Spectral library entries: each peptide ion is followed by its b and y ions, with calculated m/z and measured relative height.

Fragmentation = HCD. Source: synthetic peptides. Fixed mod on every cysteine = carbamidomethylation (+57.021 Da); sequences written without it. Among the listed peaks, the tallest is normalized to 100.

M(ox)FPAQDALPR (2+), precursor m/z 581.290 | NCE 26
175.119 1.0 (y1); 272.172 8.6 (y2); 295.111 23.7 (b2); 350.193 0.5 (y6++); 385.256 2.1 (y3); 392.164 2.6 (b3);
434.238 52.9 (y8++); 456.293 4.8 (y4); 463.201 1.1 (b4); 507.772 2.3 (y9++); 571.320 5.7 (y5); 591.260 0.4 (b5);
699.378 6.7 (y6); 770.416 6.0 (y7); 777.324 0.5 (b7); 867.468 100.0 (y8); 890.408 1.5 (b8); 1014.537 2.5 (y9)

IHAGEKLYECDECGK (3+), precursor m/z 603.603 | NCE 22
147.113 1.7 (y1); 204.134 2.2 (y2); 251.150 34.8 (b2); 322.187 7.0 (b3); 364.165 2.5 (y3); 384.636 1.3 (y6++);
456.751 2.2 (b8++); 493.208 4.6 (y4); 521.272 4.0 (b9++); 530.689 2.0 (y8++); 587.231 2.2 (y9++); 601.287 1.4 (b10++);
608.234 1.8 (y5); 651.279 1.5 (y10++); 658.801 3.9 (b11++); 715.800 1.6 (y11++); 723.322 3.0 (b12++); 744.311 16.3 (y12++);
749.430 1.7 (b7); 768.265 3.9 (y6); 779.829 100.0 (y13++); 831.848 1.2 (b14++); 848.359 4.6 (y14++); 897.308 3.1 (y7);
1060.371 3.5 (y8)

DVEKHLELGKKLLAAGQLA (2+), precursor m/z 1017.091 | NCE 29
203.139 2.1 (y2); 215.103 8.3 (b2); 344.145 4.7 (b3); 459.256 4.0 (y5); 472.240 4.2 (b4); 530.293 7.9 (y6);
609.299 6.5 (b5); 643.377 4.3 (y7); 695.906 4.2 (b12++); 722.383 24.5 (b6); 752.448 7.3 (b13++); 781.475 15.2 (y15++);
787.967 18.6 (b14++); 823.485 36.5 (b15++); 845.522 12.9 (y16++); 851.426 27.9 (b7); 851.996 9.5 (b16++); 884.556 9.2 (y9);
910.044 8.9 (y17++); 916.025 80.3 (b17++); 964.510 16.0 (b8); 972.568 100.0 (b18++); 1012.651 4.1 (y10); 1021.531 5.7 (b9);
1069.673 13.2 (y11); 1149.626 7.9 (b10); 1182.757 8.3 (y12); 1277.721 4.1 (b11); 1311.799 7.8 (y13); 1390.805 5.6 (b12);
1424.884 7.4 (y14); 1503.889 5.3 (b13)

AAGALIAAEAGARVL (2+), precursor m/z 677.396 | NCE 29
132.102 0.7 (y1); 143.081 6.0 (b2); 200.103 25.7 (b3); 231.170 4.4 (y2); 271.140 54.7 (b4); 384.224 77.2 (b5);
387.271 7.0 (y3); 393.727 0.2 (y8++); 458.309 6.0 (y4); 485.788 0.8 (y10++); 497.308 24.1 (b6); 515.330 25.5 (y5);
542.330 0.4 (y11++); 562.315 4.2 (b13++); 568.345 10.4 (b7); 586.367 27.3 (y6); 611.849 0.5 (b14++); 639.382 3.5 (b8);
715.410 24.7 (y7); 768.425 3.6 (b9); 786.447 48.7 (y8); 839.462 5.3 (b10); 857.484 100.0 (y9); 896.484 0.5 (b11);
970.568 51.9 (y10); 1083.652 18.4 (y11); 1123.622 3.9 (b13); 1154.689 1.5 (y12); 1211.711 3.9 (y13)